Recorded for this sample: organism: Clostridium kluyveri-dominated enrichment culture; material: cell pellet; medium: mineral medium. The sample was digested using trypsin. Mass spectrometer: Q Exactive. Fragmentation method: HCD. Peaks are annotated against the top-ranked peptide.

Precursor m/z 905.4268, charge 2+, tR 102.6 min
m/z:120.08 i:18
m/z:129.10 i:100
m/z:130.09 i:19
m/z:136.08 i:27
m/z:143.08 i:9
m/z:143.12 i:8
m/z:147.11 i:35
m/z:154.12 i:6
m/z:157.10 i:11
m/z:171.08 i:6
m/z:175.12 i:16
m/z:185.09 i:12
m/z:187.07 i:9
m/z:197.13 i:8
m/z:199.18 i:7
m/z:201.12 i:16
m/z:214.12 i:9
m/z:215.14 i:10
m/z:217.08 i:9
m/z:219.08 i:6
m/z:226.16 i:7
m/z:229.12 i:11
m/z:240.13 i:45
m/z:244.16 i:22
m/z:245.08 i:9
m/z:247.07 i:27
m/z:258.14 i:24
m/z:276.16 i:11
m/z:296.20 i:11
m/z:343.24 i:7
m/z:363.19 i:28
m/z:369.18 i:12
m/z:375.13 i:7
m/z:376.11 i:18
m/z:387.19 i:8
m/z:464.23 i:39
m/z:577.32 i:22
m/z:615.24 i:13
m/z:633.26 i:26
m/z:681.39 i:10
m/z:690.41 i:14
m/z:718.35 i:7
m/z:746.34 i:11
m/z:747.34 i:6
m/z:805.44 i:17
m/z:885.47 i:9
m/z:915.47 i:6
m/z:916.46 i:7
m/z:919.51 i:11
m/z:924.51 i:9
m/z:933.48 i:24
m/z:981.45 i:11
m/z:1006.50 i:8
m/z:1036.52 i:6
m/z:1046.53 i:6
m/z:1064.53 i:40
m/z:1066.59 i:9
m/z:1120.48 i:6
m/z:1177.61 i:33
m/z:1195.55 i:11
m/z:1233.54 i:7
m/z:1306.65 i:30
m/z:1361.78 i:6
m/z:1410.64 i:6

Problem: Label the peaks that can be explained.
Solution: y1 = 147.11 | y2 = 276.16 | y3 = 363.19 | y4 = 464.23 | y5 = 577.32 | y6 = 690.41 | y7 = 805.44 | y8 = 933.48 | y9 = 1064.53 | y10 = 1177.61 | y11 = 1306.65 | b2 = 247.07 | b3 = 376.11 | b5 = 633.26 | b6 = 746.34 | b9 = 1120.48 | b10 = 1233.54 | y1-H2O = 129.10 | y1-NH3 = 130.09 | y2-H2O = 258.14 | y8-H2O = 915.47 | y8-NH3 = 916.46 | y9-H2O = 1046.53 | b5-H2O = 615.24 | a2 = 219.08 | a6 = 718.35 | internal LT-H2O = 197.13 | internal DL-CO = 201.12 | internal LT = 215.14 | internal SE = 217.08 | internal DL = 229.12 | internal DE = 245.08 | internal EKE-H2O = 369.18 | internal MQD = 375.13 | internal EKE = 387.19

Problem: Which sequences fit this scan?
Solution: MDEKELMQDLLTSEK [strong, 90%]